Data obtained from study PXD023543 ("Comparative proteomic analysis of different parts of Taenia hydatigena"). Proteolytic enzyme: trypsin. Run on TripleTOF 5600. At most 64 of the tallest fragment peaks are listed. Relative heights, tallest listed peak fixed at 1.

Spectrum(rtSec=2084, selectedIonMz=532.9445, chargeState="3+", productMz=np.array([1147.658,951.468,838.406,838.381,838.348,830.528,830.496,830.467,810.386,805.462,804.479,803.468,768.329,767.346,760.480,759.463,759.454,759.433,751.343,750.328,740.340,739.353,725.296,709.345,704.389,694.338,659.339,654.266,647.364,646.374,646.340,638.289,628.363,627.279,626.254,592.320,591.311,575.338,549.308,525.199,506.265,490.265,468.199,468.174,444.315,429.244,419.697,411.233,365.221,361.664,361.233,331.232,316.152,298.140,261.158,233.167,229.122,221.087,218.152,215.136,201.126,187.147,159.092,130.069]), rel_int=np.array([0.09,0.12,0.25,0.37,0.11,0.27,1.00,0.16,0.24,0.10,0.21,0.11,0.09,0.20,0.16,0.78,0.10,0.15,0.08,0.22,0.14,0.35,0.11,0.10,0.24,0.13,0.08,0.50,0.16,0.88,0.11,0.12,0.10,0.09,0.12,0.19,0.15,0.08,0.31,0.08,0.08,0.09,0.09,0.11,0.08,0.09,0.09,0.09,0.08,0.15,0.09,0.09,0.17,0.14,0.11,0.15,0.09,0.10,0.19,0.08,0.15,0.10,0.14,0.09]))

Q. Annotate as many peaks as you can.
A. y2 at 218.152, y3 at 331.232, y4 at 444.315, y6 at 646.374, y7 at 759.463, y8 at 830.496, b4 at 468.174, b5 at 654.266, b6 at 767.346, b7 at 838.381, b7(2+) at 419.697, b8 at 951.468, y2-NH3 at 201.126, y6-H2O at 628.363, b6-NH3 at 750.328, a6 at 739.353, a7 at 810.386, int LDS-H2O at 298.140, int LDS at 316.152, imm. W at 159.092

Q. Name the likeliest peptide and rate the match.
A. SEHNWLALDSLLAK
Probability correct: 0.90

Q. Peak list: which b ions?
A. b4, b5, b6, b7 and b8.

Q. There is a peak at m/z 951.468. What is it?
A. m/z 951.468 is due to b8, that is, the first 8 residues (SEHNWLAL), charge 1+.

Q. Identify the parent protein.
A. SPARC/Testican calcium-binding domain-containing protein (TcWFU_008045, A0ABR4QA63, Taenia crassiceps), residues 169 to 182.

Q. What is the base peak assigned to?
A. The peak at m/z 830.496 is y8: the last 8 residues (ALDSLLAK), charge 1+.